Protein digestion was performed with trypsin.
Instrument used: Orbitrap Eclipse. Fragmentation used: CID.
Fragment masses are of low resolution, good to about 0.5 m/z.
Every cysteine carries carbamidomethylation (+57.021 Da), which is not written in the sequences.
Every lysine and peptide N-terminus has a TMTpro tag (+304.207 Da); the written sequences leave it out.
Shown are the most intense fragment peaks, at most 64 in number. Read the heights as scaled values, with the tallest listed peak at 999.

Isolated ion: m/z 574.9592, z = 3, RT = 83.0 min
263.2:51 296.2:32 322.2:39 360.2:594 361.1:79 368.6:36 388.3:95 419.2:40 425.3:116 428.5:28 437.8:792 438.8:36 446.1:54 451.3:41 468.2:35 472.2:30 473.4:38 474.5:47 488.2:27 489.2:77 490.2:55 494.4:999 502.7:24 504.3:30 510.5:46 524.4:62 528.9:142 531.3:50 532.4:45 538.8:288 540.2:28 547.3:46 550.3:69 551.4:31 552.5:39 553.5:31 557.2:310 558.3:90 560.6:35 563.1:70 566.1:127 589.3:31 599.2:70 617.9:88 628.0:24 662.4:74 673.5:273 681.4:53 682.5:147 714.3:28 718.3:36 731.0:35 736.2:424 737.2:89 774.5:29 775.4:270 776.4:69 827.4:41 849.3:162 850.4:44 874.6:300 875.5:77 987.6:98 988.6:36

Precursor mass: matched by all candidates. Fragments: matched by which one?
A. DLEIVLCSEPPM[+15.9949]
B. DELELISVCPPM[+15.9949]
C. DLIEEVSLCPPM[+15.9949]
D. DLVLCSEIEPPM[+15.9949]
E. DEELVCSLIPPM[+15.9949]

The peptide is DLEIVLCSEPPM[+15.9949] (A).

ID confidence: 99%
Annotated peaks: 263.2 y2; 360.2 y3; 361.1 y3 isotope; 388.3 b4++; 437.8 b5++; 489.2 y4; 494.4 b6++; 617.9 b8++; 662.4 b3; 673.5 b9-H2O++; 682.5 b9++; 736.2 y6; 737.2 y6 isotope; 775.4 b4; 776.4 b4 isotope; 849.3 y7; 850.4 y7 isotope; 874.6 b5; 875.5 b5 isotope; 987.6 b6; 988.6 b6 isotope